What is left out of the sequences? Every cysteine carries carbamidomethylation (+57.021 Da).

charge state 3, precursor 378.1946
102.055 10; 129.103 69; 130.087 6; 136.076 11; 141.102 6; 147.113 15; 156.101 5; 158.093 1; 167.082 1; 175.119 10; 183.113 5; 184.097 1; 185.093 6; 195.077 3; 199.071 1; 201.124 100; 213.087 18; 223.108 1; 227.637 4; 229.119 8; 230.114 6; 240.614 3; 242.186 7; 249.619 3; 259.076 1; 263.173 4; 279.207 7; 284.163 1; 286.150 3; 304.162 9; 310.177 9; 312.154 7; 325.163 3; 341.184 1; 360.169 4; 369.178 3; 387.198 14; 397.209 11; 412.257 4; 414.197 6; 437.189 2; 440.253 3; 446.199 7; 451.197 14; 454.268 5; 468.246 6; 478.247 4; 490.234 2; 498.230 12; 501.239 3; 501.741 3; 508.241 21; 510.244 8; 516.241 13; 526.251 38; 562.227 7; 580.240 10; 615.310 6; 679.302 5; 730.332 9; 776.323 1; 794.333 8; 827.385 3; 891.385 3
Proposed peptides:
#1 LKPDVEM(ox)ER (99%)
Mods: oxidation on M7
Elemental formula: C47H81N13O17S
Monoisotopic mass: 1131.5594 Da
Precursor error: +2.3 ppm
Intensity explained: 30%
Bonds covered: 8 of 8
Observed mass: 1131.562 Da
Fragment assignments:
mz,ion
102.055,imm. E
158.093,y1-NH3+
175.119,y1+
227.637,b4++
242.186,b2+
286.150,y2-H2O+
304.162,y2+
387.198,y3-CH4SO+
414.197,y7-CH4SO++
437.189,y7-H2O++
446.199,y7++
451.197,y3+
454.268,b4+
478.247,y8-CH4SO++
501.239,y8-H2O++
501.741,y8-H2O++ isotope
510.244,y8++
516.241,y4-CH4SO+
562.227,y4-H2O+
580.240,y4+
615.310,y5-CH4SO+
679.302,y5+
730.332,y6-CH4SO+
776.323,y6-H2O+
794.333,y6+
827.385,y7-CH4SO+
891.385,y7+

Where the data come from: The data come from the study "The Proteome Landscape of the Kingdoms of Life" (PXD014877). Automated in-StageTip (PreOmics iST) lysis, reduction and alkylation at 95 °C, trypsin/LysC digestion; eukaryotic peptides fractionated into 8 high-pH reversed-phase fractions; nanoLC on uPAC micropillar columns, label-free DDA on Q Exactive HF-X. Recorded for this sample: organism: Gallus gallus; fraction: high-pH fraction 7. Peptides were produced with trypsin as the protease. Fragmentation by HCD.